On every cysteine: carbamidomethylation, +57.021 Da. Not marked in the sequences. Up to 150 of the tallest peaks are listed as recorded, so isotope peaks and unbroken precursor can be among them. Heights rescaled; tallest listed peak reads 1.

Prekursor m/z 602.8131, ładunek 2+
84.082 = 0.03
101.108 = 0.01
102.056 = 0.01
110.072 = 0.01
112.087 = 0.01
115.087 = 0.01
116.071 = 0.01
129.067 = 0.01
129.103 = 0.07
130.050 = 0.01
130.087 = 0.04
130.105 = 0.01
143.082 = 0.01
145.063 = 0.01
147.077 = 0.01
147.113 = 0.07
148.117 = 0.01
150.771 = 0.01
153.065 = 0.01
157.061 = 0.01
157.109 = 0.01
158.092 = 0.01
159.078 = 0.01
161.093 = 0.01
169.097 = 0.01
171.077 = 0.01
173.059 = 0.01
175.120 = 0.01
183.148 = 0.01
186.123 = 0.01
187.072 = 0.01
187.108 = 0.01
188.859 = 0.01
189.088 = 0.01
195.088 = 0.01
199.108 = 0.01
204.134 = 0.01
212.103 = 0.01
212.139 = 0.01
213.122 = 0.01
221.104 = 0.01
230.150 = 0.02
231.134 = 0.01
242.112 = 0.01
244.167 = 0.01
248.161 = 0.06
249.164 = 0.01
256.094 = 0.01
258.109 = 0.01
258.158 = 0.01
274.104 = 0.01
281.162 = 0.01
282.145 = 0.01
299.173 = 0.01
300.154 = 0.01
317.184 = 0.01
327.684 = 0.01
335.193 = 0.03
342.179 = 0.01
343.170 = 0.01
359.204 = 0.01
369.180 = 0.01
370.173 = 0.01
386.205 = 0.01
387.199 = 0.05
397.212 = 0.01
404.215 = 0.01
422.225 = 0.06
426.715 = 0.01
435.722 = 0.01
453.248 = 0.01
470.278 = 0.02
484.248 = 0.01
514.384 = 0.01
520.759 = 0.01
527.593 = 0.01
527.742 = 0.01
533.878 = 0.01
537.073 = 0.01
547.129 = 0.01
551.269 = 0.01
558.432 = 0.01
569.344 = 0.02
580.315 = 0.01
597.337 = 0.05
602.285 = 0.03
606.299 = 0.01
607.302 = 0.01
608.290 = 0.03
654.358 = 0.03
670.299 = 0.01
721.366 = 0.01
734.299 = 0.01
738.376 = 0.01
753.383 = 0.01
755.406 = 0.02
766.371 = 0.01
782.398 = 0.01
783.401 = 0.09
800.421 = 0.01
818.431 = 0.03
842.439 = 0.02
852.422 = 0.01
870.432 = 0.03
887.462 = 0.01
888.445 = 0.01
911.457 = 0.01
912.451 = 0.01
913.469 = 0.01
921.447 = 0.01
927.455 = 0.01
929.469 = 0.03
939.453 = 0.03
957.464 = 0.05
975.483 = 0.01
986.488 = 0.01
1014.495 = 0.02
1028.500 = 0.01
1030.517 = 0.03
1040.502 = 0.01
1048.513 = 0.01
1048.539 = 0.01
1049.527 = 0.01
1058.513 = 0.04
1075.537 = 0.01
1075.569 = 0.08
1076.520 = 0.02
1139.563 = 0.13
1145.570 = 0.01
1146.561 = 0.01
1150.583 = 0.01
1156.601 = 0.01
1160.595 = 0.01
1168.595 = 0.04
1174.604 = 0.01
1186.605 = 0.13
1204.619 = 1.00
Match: RTEPIGESSTK
Certainty: confident
Other possibilities: nothing close
Mods: none; Monoisotopic mass: 1203.6095 Da; Mass error: +1.8 ppm; Backbone bonds with an ion: 10 of 10; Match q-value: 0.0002; Protein: Uncharacterized protein (SMACR_06292, A0A8S8ZWH9); Position in protein: 692-702; Protein's organism: Sordaria macrospora; Measured neutral mass: 1203.612 Da; Residues whose order the peaks leave open: none
Fragment ions: precursor at 1204.619; b7 at 783.401; y1 at 147.113; y1-H2O at 129.103; y2 at 248.161; y4 at 422.225; b3 at 387.199; b5 at 597.337; b9 at 957.464; y1-NH3 at 130.087; b10 at 1058.513; b8 at 870.432; immonium K-NH3 at 84.082; a9 at 929.469; a10 at 1030.517; b6 at 654.358; y3 at 335.193; b9-H2O at 939.453; y8 at 818.431; y6 at 608.290; a7 at 755.406; a5 at 569.344; y2-H2O at 230.150; a8 at 842.439; b10-H2O at 1040.502; b8-H2O at 852.422; internal IGE-H2O at 282.145; a3 at 359.204; immonium E at 102.056; b4 at 484.248; y8-H2O at 800.421; y4-H2O at 404.215; internal GES-H2O at 256.094; b2 at 258.158; b5 2+ at 299.173; y10 at 1048.513; b8 2+ at 435.722; b10-H2O 2+ at 520.759; b5-NH3 at 580.315; b7-NH3 at 766.371; b3-NH3 at 370.173; y5 at 551.269; y2 13C at 249.164; immonium R-NH3 at 112.087; b8-H2O 2+ at 426.715; immonium K at 101.108; internal EPIG at 397.212; y3-H2O at 317.184; internal IGE at 300.154; b6 2+ at 327.684; internal GES at 274.104; y1 13C at 148.117; y2-NH3 at 231.134; y1-H2O 13C at 130.105

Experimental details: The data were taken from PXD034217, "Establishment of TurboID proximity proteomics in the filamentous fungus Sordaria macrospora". organism=Sordaria macrospora. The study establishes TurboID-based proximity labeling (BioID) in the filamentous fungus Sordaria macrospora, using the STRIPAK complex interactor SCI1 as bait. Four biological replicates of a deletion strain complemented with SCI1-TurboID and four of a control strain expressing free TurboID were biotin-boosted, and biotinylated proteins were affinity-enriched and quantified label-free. Conditions of this sample: material: mycelium; medium: Sordaria Westergaard's medium with 50 nM biotin and 40 mg/L arginine; time: 4 days growth; treatment: biotin boost 10 µM, 30 min; extract: biotin affinity purification (Strep-Tactin). Protease: trypsin. Measured on Q Exactive HF. Processing: isotope clusters collapsed and converted to charge 1; other peaks left as measured.